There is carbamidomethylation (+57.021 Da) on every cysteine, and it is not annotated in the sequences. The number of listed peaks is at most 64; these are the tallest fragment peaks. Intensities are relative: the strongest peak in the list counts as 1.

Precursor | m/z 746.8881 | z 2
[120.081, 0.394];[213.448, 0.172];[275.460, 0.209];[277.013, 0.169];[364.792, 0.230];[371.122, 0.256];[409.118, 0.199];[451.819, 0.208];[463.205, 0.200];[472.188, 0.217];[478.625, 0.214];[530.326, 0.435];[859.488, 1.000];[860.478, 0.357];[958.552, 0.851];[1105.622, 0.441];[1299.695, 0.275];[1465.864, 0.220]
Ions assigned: 530.326 -> y(4); 859.488 -> y(7) +TLD; 958.552 -> y(8) +V; 1105.622 -> y(9) +F; 371.122 -> b(4)-NH3; 120.081 -> imm F
Matches:
  GNDTFVTLDEILR: 90%
Elemental formula: C65H105N17O23
Theoretical neutral mass: 1491.7569 Da
Mass error: +3.2 ppm
Intensity explained: 56%
Bonds covered: 4 of 12
Protein match: Double-strand break repair protein MRE11 (MRE11, P49959)
Residues: 33-45
Species: Homo sapiens

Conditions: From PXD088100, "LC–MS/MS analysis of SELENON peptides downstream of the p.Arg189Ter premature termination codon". organism=Homo sapiens. Recorded for this sample: strain: HEK293; material: cultured cells; genotype: expressing wild-type SELENON (FLAG-tagged); treatment: sodium selenite; dose: 1 µM; extract: FLAG immunoprecipitation, gel-separated. Cleavage enzyme: trypsin. Tandem mass spectra were obtained on Q Exactive by means of HCD fragmentation.